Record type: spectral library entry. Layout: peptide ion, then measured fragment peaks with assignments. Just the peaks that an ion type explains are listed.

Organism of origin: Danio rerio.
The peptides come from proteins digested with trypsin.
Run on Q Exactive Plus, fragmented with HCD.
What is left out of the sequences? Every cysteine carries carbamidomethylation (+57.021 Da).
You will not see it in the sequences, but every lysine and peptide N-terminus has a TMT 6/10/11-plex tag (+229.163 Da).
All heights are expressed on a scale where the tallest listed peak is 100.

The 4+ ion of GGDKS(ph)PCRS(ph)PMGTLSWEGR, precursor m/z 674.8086
102.05 <34> immonium E
112.09 <7> immonium R-17
159.09 <12> immonium W
175.12 <17> y1
230.17 <67> intact tag
232.14 <41> y2
443.26 <100> b5-98^2
459.24 <20> b3
466.23 <7> b8^3
634.29 <15> y5
650.31 <87> parent-98^4
650.56 <80> parent-98^4 isotope
670.30 <11> parent-18^4
747.37 <10> y6
759.84 <8> y13-98^2
808.37 <29> y14-98^2
857.36 <11> y14^2
905.44 <18> y8
1133.54 <57> y10
Chance of being right: 0.99

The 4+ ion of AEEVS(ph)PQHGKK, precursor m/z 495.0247
102.05 <4> immonium E
110.07 <29> immonium H
226.12 <4> int(PQ)
230.17 <15> intact tag
273.21 <2> a1
301.21 <3> b1
309.87 <26> y4^3
367.27 <3> y2^2
376.27 <4> y1
384.91 <6> y6^3
395.78 <63> y3^2
430.25 <11> b2
464.31 <72> y4^2
470.53 <97> parent-98^4
470.78 <100> parent-98^4 isotope
519.82 <23> y5-17^2
528.34 <18> y5^2
559.29 <33> b3
576.86 <4> y6^2
611.37 <5> y7-98^2
630.36 <2> a4
658.36 <6> b4
727.38 <17> b5-98
824.43 <3> b6-98
952.49 <10> b7-98
Chance of being right: 0.99